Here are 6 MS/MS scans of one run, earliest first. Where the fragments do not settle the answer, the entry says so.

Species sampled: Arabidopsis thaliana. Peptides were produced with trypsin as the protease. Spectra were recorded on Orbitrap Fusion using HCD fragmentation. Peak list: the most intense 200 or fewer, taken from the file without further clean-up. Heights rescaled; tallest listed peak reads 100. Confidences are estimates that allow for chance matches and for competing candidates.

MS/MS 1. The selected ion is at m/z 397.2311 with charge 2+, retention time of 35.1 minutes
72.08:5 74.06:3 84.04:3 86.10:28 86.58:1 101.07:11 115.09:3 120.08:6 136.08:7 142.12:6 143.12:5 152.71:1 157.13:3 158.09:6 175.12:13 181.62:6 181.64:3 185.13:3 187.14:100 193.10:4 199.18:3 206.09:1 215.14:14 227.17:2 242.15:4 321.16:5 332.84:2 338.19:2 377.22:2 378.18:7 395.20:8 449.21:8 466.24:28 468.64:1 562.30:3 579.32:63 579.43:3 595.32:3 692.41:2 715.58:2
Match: TLALGYR
Probability: 60%
Other contenders: TLLAGYR 25%; anything else 15%
Ions assigned, assuming the first: y(1)+ = 175.12, y(2)+ = 338.19, y(3)+ = 395.20, y(5)+ = 579.32, y(6)+ = 692.41, b(2)+ = 215.14, y(1)-NH3+ = 158.09, y(2)-NH3+ = 321.16, y(3)-NH3+ = 378.18, y(5)-NH3+ = 562.30, a(1)+ = 74.06, a(2)+ = 187.14, LA-CO internal = 157.13, LA internal = 185.13, ALG internal = 242.15, imm L/I = 86.10, imm Y = 136.08

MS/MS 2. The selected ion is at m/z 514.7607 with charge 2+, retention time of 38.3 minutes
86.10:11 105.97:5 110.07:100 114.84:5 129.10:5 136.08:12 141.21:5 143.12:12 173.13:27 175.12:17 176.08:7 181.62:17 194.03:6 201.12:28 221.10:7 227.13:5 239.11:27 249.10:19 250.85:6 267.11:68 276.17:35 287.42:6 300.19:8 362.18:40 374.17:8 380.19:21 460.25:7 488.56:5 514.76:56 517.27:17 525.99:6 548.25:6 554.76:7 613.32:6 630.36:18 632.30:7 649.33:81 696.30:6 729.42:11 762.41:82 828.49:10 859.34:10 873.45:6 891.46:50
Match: HELPFETR
Probability: 85%
Other contenders: anything else 15%
Elemental formula: C46H69N13O14; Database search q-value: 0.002
Ions assigned: y(1)+ = 175.12, y(2)+ = 276.17, y(5)+ = 649.33, y(6)+ = 762.41, y(7)+ = 891.46, b(2)+ = 267.11, b(3)+ = 380.19, y(5)-NH3+ = 632.30, y(7)-H2O+ = 873.45, b(2)-H2O+ = 249.10, b(3)-H2O+ = 362.18, a(2)+ = 239.11, p++ = 514.76, PFE internal = 374.17, imm L/I = 86.10, imm H = 110.07

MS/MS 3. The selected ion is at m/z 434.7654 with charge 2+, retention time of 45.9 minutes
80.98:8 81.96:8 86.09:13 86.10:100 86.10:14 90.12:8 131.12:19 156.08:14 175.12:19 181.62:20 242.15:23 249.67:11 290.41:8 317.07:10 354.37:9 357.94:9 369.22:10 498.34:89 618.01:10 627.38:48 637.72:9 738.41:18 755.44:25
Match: IQEPLLR
Probability: 75%
Other contenders: anything else 25%
Ions assigned: y(1)+ = 175.12, y(4)+ = 498.34, y(4)++ = 249.67, y(5)+ = 627.38, y(6)+ = 755.44, b(2)+ = 242.15, y(6)-NH3+ = 738.41, y(6)-H2O++ = 369.22, imm L/I = 86.10

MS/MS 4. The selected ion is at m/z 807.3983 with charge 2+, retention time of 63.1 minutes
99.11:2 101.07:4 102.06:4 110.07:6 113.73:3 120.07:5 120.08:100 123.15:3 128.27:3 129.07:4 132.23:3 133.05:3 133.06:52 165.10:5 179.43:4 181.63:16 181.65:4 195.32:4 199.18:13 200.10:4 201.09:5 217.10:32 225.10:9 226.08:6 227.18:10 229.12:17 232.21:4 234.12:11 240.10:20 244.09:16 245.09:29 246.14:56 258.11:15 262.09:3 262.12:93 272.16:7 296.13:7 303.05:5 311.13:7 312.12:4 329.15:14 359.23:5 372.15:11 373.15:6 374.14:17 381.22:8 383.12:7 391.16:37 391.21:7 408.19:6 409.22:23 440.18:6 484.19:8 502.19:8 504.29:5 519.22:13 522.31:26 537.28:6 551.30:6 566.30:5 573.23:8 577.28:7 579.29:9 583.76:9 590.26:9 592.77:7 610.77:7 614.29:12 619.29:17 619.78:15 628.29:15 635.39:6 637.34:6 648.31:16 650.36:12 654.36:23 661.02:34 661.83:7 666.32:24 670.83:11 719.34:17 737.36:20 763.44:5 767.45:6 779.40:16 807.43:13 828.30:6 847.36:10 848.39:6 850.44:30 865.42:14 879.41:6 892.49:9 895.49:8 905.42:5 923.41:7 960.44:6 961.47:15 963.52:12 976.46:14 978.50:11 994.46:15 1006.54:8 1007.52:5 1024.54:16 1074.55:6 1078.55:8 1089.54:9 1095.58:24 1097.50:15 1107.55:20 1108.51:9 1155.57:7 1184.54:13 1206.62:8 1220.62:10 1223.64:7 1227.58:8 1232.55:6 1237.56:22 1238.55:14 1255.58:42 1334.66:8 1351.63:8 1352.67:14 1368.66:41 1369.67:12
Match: no peptide assigned

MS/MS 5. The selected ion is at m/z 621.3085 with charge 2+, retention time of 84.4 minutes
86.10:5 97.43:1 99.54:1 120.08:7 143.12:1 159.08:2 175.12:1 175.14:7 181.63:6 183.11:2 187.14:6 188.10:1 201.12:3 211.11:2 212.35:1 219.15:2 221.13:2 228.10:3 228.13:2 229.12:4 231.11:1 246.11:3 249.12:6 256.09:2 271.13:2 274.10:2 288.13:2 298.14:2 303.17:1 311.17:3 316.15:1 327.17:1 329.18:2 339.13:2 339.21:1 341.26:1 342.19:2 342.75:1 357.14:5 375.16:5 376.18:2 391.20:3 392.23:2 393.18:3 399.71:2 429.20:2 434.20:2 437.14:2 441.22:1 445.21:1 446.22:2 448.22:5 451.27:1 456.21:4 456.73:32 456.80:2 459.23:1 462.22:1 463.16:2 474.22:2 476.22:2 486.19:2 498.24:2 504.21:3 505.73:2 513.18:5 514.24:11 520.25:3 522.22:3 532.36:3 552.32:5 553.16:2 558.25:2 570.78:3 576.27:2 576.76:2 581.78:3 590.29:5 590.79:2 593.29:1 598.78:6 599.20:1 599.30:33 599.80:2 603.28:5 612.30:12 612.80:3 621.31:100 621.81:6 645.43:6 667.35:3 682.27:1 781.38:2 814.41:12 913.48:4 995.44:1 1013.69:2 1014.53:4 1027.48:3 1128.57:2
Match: no peptide assigned

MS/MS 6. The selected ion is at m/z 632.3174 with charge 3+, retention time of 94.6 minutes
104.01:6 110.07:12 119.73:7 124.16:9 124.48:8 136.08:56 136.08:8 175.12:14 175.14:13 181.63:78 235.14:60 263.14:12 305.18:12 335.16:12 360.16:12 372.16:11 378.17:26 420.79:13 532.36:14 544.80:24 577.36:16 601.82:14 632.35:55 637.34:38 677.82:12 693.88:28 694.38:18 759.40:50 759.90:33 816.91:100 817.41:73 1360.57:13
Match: YVDMIANPEVADVFRR
Probability: 98%
Elemental formula: C84H131N23O25S; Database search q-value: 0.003
Ions assigned: y(1)+ = 175.12, y(4)+ = 577.36, y(9)++ = 544.80, y(10)++ = 601.82, y(11)++ = 637.34, y(12)++ = 693.88, y(13)++ = 759.40, y(14)++ = 816.91, b(2)+ = 263.14, b(3)+ = 378.17, b(3)-H2O+ = 360.16, a(2)+ = 235.14, imm Y = 136.08, y(13)++ isotope = 759.90, y(14)++ isotope = 817.41